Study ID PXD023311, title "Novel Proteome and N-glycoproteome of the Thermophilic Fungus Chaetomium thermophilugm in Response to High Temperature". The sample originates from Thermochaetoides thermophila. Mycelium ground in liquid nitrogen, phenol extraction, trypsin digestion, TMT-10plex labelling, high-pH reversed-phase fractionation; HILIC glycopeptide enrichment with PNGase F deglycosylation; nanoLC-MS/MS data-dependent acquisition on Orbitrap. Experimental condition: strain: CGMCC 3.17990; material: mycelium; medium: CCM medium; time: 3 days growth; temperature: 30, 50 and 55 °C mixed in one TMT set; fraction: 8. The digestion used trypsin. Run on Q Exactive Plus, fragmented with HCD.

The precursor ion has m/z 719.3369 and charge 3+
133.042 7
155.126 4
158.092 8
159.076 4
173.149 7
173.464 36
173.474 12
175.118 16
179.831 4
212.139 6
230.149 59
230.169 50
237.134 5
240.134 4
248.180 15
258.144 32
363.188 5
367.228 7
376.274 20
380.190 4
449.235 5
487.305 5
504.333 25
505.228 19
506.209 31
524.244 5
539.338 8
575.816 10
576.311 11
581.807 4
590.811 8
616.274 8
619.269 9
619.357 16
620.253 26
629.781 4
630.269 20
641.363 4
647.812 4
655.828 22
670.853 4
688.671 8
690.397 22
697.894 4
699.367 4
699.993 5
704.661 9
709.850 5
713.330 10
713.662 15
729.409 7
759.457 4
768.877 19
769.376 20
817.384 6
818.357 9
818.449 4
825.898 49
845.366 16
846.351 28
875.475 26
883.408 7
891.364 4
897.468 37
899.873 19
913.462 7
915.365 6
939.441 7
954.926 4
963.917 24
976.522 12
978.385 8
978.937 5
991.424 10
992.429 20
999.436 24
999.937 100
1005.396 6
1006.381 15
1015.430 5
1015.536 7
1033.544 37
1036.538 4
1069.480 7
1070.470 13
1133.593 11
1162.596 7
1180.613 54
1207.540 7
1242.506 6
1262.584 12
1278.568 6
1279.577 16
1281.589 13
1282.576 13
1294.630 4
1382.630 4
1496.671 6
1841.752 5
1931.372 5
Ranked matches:
1. (+229.16)-C(+57.02)DN(+0.98)PEC(+57.02)PRPTC(+57.02)YK(+229.16), 75%
2. (+229.16)-C(+57.02)DNPEC(+57.02)PRPTC(+57.02)YK(+229.16) selected as M+1, 5%
Neutral mass: 2154.989 Da
Matched peaks for the leading candidate:
133.042 → Imm-C(cam)
230.169 → intact tag
376.274 → y1
449.235 → y5 2+
505.228 → b2
539.338 → y2
575.816 → y7 2+
620.253 → b3
630.269 → b8 2+
655.828 → y8 2+
699.367 → y3
713.330 → p-H2O 3+
713.662 → p-NH3 3+
768.877 → y10 2+
769.376 → y10 2+ 13C
817.384 → y11-H2O 2+
818.357 → a5
846.351 → b5
897.468 → y5
978.385 → a6
1006.381 → b6
1036.538 → y6-NH3
1133.593 → y7-NH3
1242.506 → b8-NH3